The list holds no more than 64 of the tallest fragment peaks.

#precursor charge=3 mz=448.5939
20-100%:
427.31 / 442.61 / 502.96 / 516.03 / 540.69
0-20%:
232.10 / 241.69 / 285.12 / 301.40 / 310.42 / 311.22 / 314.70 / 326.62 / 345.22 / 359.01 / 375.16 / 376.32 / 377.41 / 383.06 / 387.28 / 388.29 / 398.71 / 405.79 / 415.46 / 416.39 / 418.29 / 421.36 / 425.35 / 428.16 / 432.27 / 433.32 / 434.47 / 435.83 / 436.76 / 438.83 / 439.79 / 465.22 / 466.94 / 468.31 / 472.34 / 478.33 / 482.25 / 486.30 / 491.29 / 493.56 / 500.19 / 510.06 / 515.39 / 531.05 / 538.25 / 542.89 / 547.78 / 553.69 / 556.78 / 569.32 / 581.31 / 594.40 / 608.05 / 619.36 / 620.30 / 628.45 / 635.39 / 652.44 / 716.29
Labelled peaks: y2 +GR at 232.10; y3 +L at 345.22; y4 +H at 482.25; y5 +S at 569.32; y6 +M[Oxidation] at 716.29; y7^2 +L at 415.46; y8^3 +V at 310.42; b3 +[TMT6plex]-SVV at 515.39; b4 +L at 628.45; precursor-18^3 at 442.61
Plausible peptides:
1. [TMT6plex]-SVVLM[Oxidation]SHLGR (99%)
Mods: a TMT 6/10/11-plex tag on the N-terminus and oxidation on M5 | Elemental formula: C55[13C]4H103N16[15N]O16S | Monoisotopic mass: 1342.7594 Da | Mass error: +0.4 ppm | Intensity explained: 22% | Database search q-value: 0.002 | Protein: Phosphoglycerate kinase 1 (PGK1, P00558) | Position in protein: 57-66 | Taxon: Homo sapiens | Order not shown by the fragments: S1-V2, G9-R10

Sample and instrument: Organism(s): Homo sapiens. The proteins underwent trypsin digestion. Mass spectrometer: Orbitrap Fusion Lumos. Fragmentation method: CID. MS2 resolution: low (0.5 m/z tolerance).